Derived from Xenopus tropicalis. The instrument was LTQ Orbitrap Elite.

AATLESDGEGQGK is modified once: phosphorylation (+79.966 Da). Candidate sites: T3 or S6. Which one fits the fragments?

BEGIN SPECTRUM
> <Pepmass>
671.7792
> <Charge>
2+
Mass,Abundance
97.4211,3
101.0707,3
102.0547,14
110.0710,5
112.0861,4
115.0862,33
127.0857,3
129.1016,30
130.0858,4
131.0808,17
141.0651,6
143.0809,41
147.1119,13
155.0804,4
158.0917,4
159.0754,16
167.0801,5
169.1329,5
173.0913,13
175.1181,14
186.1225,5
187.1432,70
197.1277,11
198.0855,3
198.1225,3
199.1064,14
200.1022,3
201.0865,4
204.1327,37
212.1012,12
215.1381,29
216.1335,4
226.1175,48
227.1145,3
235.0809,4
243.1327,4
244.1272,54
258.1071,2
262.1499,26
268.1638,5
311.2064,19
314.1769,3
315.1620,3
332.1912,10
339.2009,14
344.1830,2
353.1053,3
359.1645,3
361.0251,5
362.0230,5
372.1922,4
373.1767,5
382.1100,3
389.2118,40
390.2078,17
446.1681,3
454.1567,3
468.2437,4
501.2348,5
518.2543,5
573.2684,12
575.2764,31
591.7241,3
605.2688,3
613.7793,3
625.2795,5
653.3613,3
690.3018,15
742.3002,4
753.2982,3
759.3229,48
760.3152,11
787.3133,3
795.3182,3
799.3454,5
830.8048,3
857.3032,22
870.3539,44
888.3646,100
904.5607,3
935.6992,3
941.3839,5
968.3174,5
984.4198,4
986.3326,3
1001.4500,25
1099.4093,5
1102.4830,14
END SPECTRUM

Site: S6. Peptide: AATLES[Phospho]DGEGQGK. Compatible with b3 at 244.1272, y8 at 857.3032 and y9 at 986.3326: S6. Not compatible: T3.

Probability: 99%
Peak assignments: 101.0707 -> imm(Q); 102.0547 -> imm(E); 115.0862 -> a2; 129.1016 -> y1-H2O; 130.0858 -> y1-NH3; 143.0809 -> b2; 147.1119 -> y1; 155.0804 -> int AT-H2O; 173.0913 -> int AT; 186.1225 -> y2-H2O; 187.1432 -> int TL-CO; 197.1277 -> int TL-H2O; 204.1327 -> y2; 215.1381 -> int TL; 216.1335 -> a3; 226.1175 -> b3-H2O; 243.1327 -> int LE; 244.1272 -> b3; 314.1769 -> y3-H2O; 315.1620 -> y3-NH3; 332.1912 -> y3; 339.2009 -> b4-H2O; 344.1830 -> int TLE; 389.2118 -> y4; 468.2437 -> b5-H2O; 518.2543 -> y5; 575.2764 -> y6; 690.3018 -> y7; 759.3229 -> y8-H3PO4; 760.3152 -> y8-H3PO4 iso1; 857.3032 -> y8; 888.3646 -> y9-H3PO4; 986.3326 -> y9; 1001.4500 -> y10-H3PO4; 1102.4830 -> y11-H3PO4